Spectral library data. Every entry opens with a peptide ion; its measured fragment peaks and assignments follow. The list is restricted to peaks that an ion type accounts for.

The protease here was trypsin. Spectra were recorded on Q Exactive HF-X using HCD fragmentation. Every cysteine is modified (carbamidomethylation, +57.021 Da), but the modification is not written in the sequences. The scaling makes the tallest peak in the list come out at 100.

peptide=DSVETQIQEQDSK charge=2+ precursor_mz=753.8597
129.104 Th, 100 y1-H2O
147.115 Th, 40 y1
203.069 Th, 20 b2
234.148 Th, 19 y2
284.128 Th, 64 b3-H2O
302.140 Th, 22 b3
349.177 Th, 14 y3
431.184 Th, 17 b4
606.281 Th, 32 y5
717.317 Th, 20 y6-NH3
734.341 Th, 40 y6
847.429 Th, 45 y7
975.487 Th, 24 y8
1076.537 Th, 57 y9
1205.579 Th, 34 y10
Probability correct: 99%

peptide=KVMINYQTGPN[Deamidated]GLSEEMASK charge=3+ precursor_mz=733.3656
101.073 Th, 10 imm(Q)
129.104 Th, 45 y1-H2O
136.078 Th, 34 imm(Y)
147.115 Th, 14 y1
234.148 Th, 16 y2
305.187 Th, 12 y3
359.220 Th, 10 b3
472.305 Th, 16 b4
565.273 Th, 11 y5
569.318 Th, 14 b5-NH3
582.274 Th, 100 y11 2+
586.348 Th, 16 b5
610.784 Th, 21 y12 2+
694.314 Th, 10 y6
749.412 Th, 15 b6
781.350 Th, 42 y7
877.474 Th, 13 b7
894.432 Th, 16 y8
951.458 Th, 25 y9
978.521 Th, 10 b8
1035.543 Th, 22 b9
1066.488 Th, 37 y10
1163.540 Th, 33 y11
1220.564 Th, 15 y12
1321.609 Th, 12 y13
Probability correct: 99%

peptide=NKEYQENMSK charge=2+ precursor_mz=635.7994
129.104 Th, 100 y1-H2O
130.088 Th, 9 y1-NH3
147.115 Th, 26 y1
226.122 Th, 52 b2-NH3
234.148 Th, 31 y2
243.149 Th, 39 b2
354.182 Th, 12 b3-H2O
355.167 Th, 11 b3-NH3
365.192 Th, 9 y3
372.193 Th, 41 b3
479.235 Th, 23 y4
578.779 Th, 32 y9 2+
608.280 Th, 19 y5
626.795 Th, 16 prec-H2O 2+
627.285 Th, 53 prec-NH3 2+
736.341 Th, 19 y6
899.400 Th, 74 y7
1010.439 Th, 20 y8-H2O
1028.450 Th, 96 y8
Probability correct: 99%

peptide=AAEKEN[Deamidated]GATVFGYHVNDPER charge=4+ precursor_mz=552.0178
110.073 Th, 20 imm(H)
115.088 Th, 23 a2
120.083 Th, 47 imm(F)
136.078 Th, 64 imm(Y)
143.084 Th, 20 b2
173.095 Th, 11 int AT
175.122 Th, 20 y1
401.220 Th, 100 y3
433.716 Th, 26 y7 2+
543.759 Th, 25 y9 2+
617.295 Th, 53 y10 2+
630.292 Th, 28 y5
666.829 Th, 13 y11 2+
701.318 Th, 11 b7
729.361 Th, 25 y6
772.360 Th, 12 b8
855.390 Th, 13 b9-H2O
866.421 Th, 14 y7
873.410 Th, 10 b9
Probability correct: 90%

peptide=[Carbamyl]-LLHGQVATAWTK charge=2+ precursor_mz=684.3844
110.073 Th, 88 imm(H)
129.104 Th, 41 a1
130.088 Th, 20 y1-NH3
143.120 Th, 29 int VA-CO
147.115 Th, 41 y1
157.099 Th, 25 b1
159.094 Th, 34 imm(W)
171.115 Th, 26 int VA
230.153 Th, 9 y2-H2O
248.164 Th, 43 y2
251.153 Th, 13 int LH
407.245 Th, 19 b3
434.246 Th, 20 y3
549.796 Th, 100 y10 2+
592.328 Th, 11 b5
606.337 Th, 26 y11 2+
675.872 Th, 11 prec-NH3 2+
677.372 Th, 16 y6
691.399 Th, 12 b6
776.443 Th, 11 y7
904.500 Th, 10 y8
916.511 Th, 12 b9-H2O
934.521 Th, 11 b9
961.524 Th, 64 y9
1098.585 Th, 19 y10
Probability correct: 90%

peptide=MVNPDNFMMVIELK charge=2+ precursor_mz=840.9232
104.055 Th, 48 imm(M)
120.082 Th, 16 imm(F)
129.104 Th, 14 y1-H2O
147.115 Th, 18 y1
203.124 Th, 100 a2
212.106 Th, 10 int NP
214.121 Th, 13 int VN
231.119 Th, 73 b2
243.137 Th, 11 int IE
260.200 Th, 24 y2
327.133 Th, 13 int NPD
345.163 Th, 41 b3
371.237 Th, 14 y3-H2O
389.244 Th, 17 y3
502.330 Th, 19 y4
601.400 Th, 19 y5
668.846 Th, 40 y11 2+
725.865 Th, 12 y12 2+
732.445 Th, 20 y6
863.484 Th, 27 y7
1010.555 Th, 14 y8
1124.602 Th, 24 y9
1239.628 Th, 14 y10
1336.683 Th, 69 y11
1450.723 Th, 18 y12
Probability correct: 99%